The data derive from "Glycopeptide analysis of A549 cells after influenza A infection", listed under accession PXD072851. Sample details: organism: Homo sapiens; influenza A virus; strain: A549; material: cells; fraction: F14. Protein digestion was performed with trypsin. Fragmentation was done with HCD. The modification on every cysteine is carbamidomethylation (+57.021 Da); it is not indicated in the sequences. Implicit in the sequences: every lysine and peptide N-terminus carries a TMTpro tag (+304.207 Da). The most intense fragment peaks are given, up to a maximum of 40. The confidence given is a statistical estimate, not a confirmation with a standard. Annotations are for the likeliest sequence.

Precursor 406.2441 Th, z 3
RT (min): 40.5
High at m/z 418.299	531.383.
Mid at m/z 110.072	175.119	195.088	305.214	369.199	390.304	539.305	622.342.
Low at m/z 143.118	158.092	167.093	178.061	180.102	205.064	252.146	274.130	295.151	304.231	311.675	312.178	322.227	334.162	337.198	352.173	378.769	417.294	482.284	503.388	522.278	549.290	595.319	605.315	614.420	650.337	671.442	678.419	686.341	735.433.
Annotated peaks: {"imm H": 110.07, "y(1)-NH3": 158.09, "internal GH-CO": 167.09, "y(1)": 175.12, "internal GH": 195.09, "internal M(ox)G": 205.06, "y(2)-NH3": 295.15, "whole tag": 305.21, "y(2)": 312.18, "y(3)-NH3": 352.17, "y(3)": 369.20, "a(1)": 390.30, "b(1)": 418.30, "y(4)": 482.28, "a(2)": 503.39, "y(5)-NH3": 522.28, "b(2)": 531.38, "y(5)": 539.31, "b(3)-CH4SO": 614.42, "y(6)-CH4SO": 622.34, "b(4)-CH4SO": 671.44, "b(3)": 678.42, "y(6)": 686.34, "b(4)": 735.43}
Plausible peptides:
- LIM(ox)GIGHR (0.99)
Modified residues: oxidation on M3 | Theoretical neutral mass: 1215.7083 Da | Explained intensity: 88% | Bonds covered: 7 of 7 | Taxon: Homo sapiens